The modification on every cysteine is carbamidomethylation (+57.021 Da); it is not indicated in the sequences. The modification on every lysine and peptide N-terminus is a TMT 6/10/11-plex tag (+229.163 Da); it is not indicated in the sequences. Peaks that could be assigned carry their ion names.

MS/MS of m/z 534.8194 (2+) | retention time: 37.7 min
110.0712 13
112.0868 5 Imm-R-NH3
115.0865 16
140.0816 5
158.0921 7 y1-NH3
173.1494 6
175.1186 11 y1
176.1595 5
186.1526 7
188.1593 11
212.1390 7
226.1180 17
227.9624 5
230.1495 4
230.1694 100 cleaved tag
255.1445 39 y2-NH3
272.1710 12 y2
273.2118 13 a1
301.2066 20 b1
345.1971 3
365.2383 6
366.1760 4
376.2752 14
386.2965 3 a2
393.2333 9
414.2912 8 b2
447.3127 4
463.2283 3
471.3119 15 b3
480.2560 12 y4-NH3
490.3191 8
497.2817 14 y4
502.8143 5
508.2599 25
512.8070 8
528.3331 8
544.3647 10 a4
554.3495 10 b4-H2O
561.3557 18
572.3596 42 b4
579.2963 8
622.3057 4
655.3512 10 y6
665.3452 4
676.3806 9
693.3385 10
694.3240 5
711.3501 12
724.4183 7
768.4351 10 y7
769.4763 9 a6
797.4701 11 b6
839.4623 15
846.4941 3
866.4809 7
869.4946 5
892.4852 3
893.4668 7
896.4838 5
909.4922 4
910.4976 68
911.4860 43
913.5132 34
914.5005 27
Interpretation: AIGTPQPR
How sure: confident, 99%
Runners-up: none close
Calculated mass: 1067.6290 Da
Error: -4.5 ppm
Explained intensity: 42%
Backbone bonds with an ion: 6 of 7
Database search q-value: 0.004
Protein match: Titin (sls, Q9I7U4)
Location: 494-501
Residues the ladder does not order: P5-Q6

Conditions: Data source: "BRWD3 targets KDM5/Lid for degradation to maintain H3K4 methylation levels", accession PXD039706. Taxon: Drosophila melanogaster. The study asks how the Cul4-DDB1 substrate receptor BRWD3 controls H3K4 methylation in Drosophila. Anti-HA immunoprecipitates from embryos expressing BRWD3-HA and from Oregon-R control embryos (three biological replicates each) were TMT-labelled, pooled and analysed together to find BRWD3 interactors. Sample details: material: embryos; time: 18-24 h after egg laying; extract: anti-HA immunoprecipitation; mixed conditions: BRWD3-HA IP and Oregon-R control IP, 3 replicates each. Proteins were cut into peptides with trypsin. Data were collected with HCD fragmentation on Orbitrap Fusion.